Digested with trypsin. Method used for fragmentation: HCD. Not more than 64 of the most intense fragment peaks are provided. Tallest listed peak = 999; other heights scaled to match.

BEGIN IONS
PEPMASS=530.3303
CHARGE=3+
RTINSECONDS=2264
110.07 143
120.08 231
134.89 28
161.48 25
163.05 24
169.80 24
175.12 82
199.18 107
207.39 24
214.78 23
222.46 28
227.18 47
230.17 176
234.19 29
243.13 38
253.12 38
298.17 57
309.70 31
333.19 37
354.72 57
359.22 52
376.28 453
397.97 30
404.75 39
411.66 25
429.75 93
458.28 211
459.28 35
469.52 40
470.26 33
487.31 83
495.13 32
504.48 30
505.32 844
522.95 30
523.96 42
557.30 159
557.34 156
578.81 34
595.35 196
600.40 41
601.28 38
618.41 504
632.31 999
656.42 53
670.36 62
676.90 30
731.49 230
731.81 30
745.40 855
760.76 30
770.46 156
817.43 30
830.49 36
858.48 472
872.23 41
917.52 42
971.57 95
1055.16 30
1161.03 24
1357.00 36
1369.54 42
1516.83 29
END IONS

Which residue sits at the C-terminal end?
Lysine, i.e. K.

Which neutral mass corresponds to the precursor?
1587.969 Da, i.e. (m/z − 1.00728) × 3.

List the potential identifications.
(+229.16)-ESADIILLEK(+229.16)
Match probability: 99%

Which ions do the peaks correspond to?
mz,ion
632.31,b4
745.40,b5
505.32,y2
618.41,y3
858.48,b6
376.28,y1
731.49,y4
230.17,whole tag
199.18,internal II-CO
971.57,b7
487.31,y2-H2O
359.22,b1
227.18,internal II
600.40,y3-H2O
243.13,internal LE
830.49,a6

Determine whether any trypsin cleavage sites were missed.
The peptide contains none.